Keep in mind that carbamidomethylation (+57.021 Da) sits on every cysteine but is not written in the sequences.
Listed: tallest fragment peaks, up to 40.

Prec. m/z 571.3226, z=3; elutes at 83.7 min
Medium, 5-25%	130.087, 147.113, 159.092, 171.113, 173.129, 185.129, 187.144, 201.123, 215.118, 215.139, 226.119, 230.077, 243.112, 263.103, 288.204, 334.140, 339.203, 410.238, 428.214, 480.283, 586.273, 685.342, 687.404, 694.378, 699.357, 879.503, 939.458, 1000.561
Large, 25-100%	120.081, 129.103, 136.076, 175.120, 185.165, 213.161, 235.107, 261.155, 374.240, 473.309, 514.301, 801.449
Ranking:
1. VLIEDEVLNDVVINK - 99%
Modified residues: none | Formula: C76H130N18O26 | Theoretical neutral mass: 1710.9404 Da | Mass error: +3.3 ppm | Backbone bonds with an ion: 8 of 14 | Protein match: NAD kinase (nadK, Q1D1G0) | Protein positions: 154-168 | Organism: Myxococcus xanthus | Neutral mass: 1710.946 Da | Residues the ladder does not order: V1-L2, I3-E6, V7-L8, D10-V11
Peak annotations:
y1-18	129.10
y1-17	130.09
y1	147.11
a2	185.17
b2	213.16
y2	261.16
y3	374.24
int NDVV	428.21
y4	473.31
y12-17^2	685.34
y6	687.40
b6	699.36
y7	801.45

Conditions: Species sampled: Myxococcus xanthus DK 1622. Experimental condition: strain: DK1622 derivative. The peptides result from digestion with trypsin. Data were collected on Q Exactive.